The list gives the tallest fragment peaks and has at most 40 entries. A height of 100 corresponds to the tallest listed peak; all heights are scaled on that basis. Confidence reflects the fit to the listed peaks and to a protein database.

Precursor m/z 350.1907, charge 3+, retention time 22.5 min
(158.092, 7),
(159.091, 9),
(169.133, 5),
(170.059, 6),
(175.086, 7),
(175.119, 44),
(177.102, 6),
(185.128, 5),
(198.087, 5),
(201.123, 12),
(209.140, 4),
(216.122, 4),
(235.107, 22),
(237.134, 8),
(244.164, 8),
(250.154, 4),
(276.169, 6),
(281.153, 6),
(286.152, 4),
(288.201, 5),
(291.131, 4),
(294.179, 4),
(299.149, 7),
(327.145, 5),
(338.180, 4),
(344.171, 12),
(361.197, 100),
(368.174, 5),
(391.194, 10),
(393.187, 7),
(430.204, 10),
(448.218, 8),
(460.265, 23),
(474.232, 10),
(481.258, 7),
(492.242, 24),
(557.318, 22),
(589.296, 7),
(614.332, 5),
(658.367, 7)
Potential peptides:
1) DFKTPVWR (prob. 99%)
Mods: none
Calculated monoisotopic mass: 1047.5502 Da
Explained intensity: 67%
Bond coverage: 5 of 7
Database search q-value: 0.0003
Observed mass: 1047.550 Da
Annotated peaks: 158.092: y1-NH3; 159.091: Imm-W; 175.119: y1; 235.107: a2; 276.169: int. FK; 286.152: int. VW; 344.171: y2-NH3; 361.197: y2; 391.194: b3; 460.265: y3; 474.232: b4-H2O; 492.242: b4; 557.318: y4; 589.296: b5; 658.367: y5

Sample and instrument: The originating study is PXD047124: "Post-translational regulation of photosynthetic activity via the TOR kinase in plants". The specimen is from Nicotiana benthamiana. The sample: material: leaf; treatment: vehicle (DMSO). Proteins were subjected to digestion with trypsin. The fragmentation method was HCD, and the measurements were made on Q Exactive.